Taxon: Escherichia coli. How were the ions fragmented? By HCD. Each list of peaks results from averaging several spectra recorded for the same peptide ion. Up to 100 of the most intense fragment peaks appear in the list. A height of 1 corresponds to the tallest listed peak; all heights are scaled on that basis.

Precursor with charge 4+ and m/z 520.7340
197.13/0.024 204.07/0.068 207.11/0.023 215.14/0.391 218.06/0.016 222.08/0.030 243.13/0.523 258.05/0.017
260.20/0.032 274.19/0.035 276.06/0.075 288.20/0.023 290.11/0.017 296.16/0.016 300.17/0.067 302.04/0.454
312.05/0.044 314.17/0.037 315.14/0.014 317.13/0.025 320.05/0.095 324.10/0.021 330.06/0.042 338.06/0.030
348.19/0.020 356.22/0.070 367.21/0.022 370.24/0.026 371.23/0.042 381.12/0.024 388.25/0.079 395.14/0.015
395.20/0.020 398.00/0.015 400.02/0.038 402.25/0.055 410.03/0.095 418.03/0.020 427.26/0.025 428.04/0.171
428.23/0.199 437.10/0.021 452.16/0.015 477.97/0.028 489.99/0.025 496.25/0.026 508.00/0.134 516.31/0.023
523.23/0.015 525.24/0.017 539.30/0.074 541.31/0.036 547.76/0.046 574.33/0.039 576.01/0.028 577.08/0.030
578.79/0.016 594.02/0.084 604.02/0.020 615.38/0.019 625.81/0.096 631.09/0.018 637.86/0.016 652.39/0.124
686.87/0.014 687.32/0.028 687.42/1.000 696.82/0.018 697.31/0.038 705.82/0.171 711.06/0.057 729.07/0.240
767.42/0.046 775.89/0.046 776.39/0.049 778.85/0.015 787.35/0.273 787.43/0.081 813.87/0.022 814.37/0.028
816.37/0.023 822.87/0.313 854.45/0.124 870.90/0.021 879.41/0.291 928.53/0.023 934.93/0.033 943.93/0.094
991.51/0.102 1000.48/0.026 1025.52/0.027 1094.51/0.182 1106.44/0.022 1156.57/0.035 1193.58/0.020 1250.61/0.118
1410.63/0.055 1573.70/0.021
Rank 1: IEIAY[+79.9663]C[+57.0215]GVCHSDLHQVR
Conf.: fairly confident
Lower-ranked matches: IEIAY[+79.9663]C[+57.0215]GVCHSDIHQVR (doubtful)
Modifications: phosphorylation on Y5 and carbamidomethylation on C6
Calculated mass: 2078.9067 Da
Order taken from the database: I1-E2, V16-R17
Assignments under the best match:
m/z 215.14: a2
m/z 243.13: b2
m/z 274.19: y2
m/z 296.16: int EIA-18
m/z 314.17: int EIA
m/z 317.13: int C[+57.0215]GV
m/z 356.22: b3
m/z 402.25: y3
m/z 427.26: b4
m/z 496.25: y8(2+)
m/z 539.30: y4
m/z 547.76: y9(2+)
m/z 625.81: y11(2+)
m/z 652.39: y5
m/z 696.82: y12-18(2+)
m/z 697.31: y12-17(2+)
m/z 705.82: y12(2+)
m/z 767.42: y6
m/z 854.45: y7
m/z 991.51: y8
m/z 1094.51: y9
m/z 1193.58: y10
m/z 1250.61: y11
m/z 1410.63: y12